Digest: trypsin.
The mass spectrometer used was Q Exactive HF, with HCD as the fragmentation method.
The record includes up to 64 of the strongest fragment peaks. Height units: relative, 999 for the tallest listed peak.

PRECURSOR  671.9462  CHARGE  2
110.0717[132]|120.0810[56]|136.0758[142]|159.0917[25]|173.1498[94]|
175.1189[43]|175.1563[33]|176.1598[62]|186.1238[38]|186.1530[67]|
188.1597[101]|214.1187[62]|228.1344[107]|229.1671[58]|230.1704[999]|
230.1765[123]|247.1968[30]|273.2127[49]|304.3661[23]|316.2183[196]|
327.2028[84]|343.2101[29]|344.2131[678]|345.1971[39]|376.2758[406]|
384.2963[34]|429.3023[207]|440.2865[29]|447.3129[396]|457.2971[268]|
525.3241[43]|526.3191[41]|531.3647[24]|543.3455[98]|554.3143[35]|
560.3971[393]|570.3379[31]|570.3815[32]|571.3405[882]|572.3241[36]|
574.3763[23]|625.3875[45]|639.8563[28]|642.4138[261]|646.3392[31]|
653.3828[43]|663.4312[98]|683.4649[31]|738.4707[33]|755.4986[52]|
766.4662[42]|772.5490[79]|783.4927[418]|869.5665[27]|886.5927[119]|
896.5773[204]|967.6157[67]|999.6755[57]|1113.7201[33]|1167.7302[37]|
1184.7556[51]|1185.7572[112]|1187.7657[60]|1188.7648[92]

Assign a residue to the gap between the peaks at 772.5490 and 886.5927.
It works out to 114.0437, which fits asparagine (N) (residue mass 114.0429).

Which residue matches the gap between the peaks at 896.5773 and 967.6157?
The peaks are 71.0384 apart, matching alanine (A) with residue mass 71.0371.

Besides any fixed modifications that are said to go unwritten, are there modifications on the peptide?
Affirmative: a TMT 6/10/11-plex tag on the N-terminus and a TMT 6/10/11-plex tag on K8.

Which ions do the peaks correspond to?
376.2758 is y1 +K(tmt); 447.3129 is y2 +A; 560.3971 is y3 +L; 772.5490 is y5 +VI; 886.5927 is y6 +N; 999.6755 is y7 +L; 344.2131 is b1 +(tmt)-N; 457.2971 is b2 +L; 571.3405 is b3 +N; 783.4927 is b5 +VI; 896.5773 is b6 +L; 967.6157 is b7 +A; 869.5665 is y6-NH3; 554.3143 is b3-NH3; 653.3828 is b4-NH3; 766.4662 is b5-NH3; 316.2183 is a1; 429.3023 is a2; 543.3455 is a3; 755.4986 is a5; 663.4312 is p-NH3(2+); 186.1238 is internal NV-CO; 214.1187 is internal NV; 228.1344 is internal LN; 327.2028 is internal LNV; 440.2865 is internal LNVI; 230.1704 is tag ion

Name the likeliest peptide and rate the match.
(tmt)-NLNVILAK(tmt)
How sure: 99%
Other contenders: none in contention

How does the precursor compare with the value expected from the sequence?
Computed m/z 671.9448, giving +2.1 ppm error.